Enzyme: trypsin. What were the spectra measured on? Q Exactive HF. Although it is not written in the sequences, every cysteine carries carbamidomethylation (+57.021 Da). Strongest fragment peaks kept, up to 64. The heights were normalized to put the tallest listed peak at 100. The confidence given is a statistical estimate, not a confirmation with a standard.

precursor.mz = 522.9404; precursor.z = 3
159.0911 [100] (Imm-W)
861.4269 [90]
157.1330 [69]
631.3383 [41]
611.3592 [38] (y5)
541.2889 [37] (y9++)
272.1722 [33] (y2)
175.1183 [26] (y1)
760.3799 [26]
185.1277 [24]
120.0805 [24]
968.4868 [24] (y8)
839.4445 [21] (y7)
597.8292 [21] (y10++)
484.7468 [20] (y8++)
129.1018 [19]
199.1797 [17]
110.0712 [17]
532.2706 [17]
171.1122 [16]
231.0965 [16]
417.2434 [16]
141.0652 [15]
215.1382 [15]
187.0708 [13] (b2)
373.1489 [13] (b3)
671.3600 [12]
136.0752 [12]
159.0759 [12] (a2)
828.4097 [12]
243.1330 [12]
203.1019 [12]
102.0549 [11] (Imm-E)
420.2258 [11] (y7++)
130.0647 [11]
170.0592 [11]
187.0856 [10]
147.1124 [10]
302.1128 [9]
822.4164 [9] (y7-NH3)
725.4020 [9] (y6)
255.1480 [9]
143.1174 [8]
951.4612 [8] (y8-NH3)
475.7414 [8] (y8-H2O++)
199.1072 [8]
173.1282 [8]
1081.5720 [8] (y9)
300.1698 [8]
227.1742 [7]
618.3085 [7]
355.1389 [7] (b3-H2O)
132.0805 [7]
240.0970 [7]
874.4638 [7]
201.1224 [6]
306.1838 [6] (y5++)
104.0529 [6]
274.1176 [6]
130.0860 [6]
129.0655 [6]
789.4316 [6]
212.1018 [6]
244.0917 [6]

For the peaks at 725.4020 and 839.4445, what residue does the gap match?
The spacing of 114.0425 matches asparagine (N), whose residue mass is 114.0429.

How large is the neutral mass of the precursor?
Neutral mass: 1565.799 Da; formula: (m/z − 1.00728) × 3.

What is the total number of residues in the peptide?
Number of residues: 13.

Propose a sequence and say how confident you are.
* ADWLIENNPNKPR | near certain, 99%

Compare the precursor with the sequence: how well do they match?
With a calculated m/z of 522.9390, the error comes to +2.8 ppm.

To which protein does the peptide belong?
Nucleoside diphosphate kinase homolog 5 (LOC116294141, A0A6P8HPL5, Actinia tenebrosa), residues 194 to 206.

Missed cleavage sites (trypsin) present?
None.

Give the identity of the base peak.
At m/z 159.0911: Imm-W, corresponding to the immonium ion of tryptophan.